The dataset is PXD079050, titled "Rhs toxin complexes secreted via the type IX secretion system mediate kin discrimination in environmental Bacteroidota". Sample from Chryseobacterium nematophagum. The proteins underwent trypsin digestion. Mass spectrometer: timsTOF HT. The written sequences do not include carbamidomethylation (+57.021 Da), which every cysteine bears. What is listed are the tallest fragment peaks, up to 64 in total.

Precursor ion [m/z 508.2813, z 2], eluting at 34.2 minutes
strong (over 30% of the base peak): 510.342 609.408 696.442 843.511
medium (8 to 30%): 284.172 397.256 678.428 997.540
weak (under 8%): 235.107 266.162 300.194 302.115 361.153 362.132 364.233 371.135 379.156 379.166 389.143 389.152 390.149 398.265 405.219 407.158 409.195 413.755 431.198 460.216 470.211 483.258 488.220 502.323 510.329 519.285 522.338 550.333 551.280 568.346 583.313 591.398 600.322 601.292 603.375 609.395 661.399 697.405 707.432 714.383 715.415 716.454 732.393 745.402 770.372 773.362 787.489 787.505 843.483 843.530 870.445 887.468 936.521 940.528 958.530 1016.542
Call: GDFSVLLHK
Assignment confidence: 99%
Modifications: none; Chemical formula: C47H74N12O13; Monoisotopic mass: 1014.5498 Da; Bond coverage: 7 of 8; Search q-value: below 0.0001; Observed mass: 1014.548 Da; Residues whose order the peaks leave open: H8-K9
Fragment ions: y6 696.44 | y5 609.41 | y7 843.51 | y4 510.34 | y3 397.26 | y2 284.17 | y6-18 678.43 | b4 407.16 | y8 958.53 | y2-18 266.16 | b5-18 488.22 | internal-LLH 364.23 | y8-18 940.53 | internal-SVL 300.19 | b7 732.39 | internal-FS 235.11 | b3-18 302.12 | b4-18 389.14 | b7-18 714.38